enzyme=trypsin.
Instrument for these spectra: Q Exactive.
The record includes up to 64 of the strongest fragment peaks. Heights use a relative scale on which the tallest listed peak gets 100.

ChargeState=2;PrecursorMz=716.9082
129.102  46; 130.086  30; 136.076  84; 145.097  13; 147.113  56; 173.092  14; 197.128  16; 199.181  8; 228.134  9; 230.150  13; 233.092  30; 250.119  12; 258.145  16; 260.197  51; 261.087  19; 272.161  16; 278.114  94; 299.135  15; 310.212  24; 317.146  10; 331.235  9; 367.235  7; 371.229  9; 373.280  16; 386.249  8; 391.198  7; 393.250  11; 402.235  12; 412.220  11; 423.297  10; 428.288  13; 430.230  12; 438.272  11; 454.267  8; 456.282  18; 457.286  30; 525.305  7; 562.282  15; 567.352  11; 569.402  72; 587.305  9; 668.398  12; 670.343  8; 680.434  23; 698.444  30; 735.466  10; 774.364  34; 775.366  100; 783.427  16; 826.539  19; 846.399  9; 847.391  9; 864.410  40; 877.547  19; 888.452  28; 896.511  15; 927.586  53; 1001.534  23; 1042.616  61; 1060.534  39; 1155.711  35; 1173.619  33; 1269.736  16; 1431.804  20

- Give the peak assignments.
  147.11,y1
260.20,y2
373.28,y3
569.40,y5
698.44,y6
826.54,y7
927.59,y8
1042.62,y9
1269.74,y11
278.11,b2
391.20,b3
864.41,b7
1060.53,b9
1173.62,b10
587.31,b10++
129.10,y1-H2O
130.09,y1-NH3
680.43,y6-H2O
261.09,b2-NH3
846.40,b7-H2O
847.39,b7-NH3
250.12,a2
197.13,int(PV)
228.13,int(NL)
230.15,int(TK)
258.15,int(KE)
310.21,int(PVI)
423.30,int(PVII)
454.27,int(KEPV)
136.08,imm(Y)

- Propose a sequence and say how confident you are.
  YNLDTKEPVIIK
Confidence: 99%
Probably mixed in: TASGIIIPDSAQEK (2+, m/z 715.38): b2 173.09, b4 317.15, b5 430.23, y5 562.28, y7 774.36